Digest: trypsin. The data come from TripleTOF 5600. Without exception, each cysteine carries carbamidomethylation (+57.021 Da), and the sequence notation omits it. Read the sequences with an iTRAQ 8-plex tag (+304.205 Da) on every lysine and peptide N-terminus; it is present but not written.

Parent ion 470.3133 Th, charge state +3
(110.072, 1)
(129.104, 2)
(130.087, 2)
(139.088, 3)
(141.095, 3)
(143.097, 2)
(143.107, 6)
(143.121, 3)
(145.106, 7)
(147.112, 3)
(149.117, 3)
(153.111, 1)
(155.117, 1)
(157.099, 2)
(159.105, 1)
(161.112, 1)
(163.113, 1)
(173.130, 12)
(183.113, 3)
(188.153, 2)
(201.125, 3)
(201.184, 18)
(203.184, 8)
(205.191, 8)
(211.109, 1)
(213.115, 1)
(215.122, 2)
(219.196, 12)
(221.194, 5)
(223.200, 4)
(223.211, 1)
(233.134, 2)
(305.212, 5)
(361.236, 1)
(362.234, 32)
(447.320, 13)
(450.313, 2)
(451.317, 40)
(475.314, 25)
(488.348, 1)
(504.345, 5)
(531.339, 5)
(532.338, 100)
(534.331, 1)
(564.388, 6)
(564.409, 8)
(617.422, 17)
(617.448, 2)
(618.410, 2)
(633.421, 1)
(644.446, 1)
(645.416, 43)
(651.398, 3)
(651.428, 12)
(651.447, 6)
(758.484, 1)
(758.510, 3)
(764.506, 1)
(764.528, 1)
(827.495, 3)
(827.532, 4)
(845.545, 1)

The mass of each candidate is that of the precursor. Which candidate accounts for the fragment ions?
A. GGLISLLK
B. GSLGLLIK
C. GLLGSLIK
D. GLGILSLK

(D)
Matched ions (b and y): 7 for A, 4 for B, 7 for C and 10 for D.

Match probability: 99%
Ions assigned: internal LS-CO (173.130), internal LS-H2O (183.113), internal LS (201.125), tag ion (305.212), b1 (362.234), a2 (447.320), y1 (451.317), b2 (475.314), a3 (504.345), b3 (532.338), y2 (564.409), y3-H2O (633.421), b4 (645.416), y3 (651.428), b5 (758.510), y4 (764.528), b6-H2O (827.532), b6 (845.545)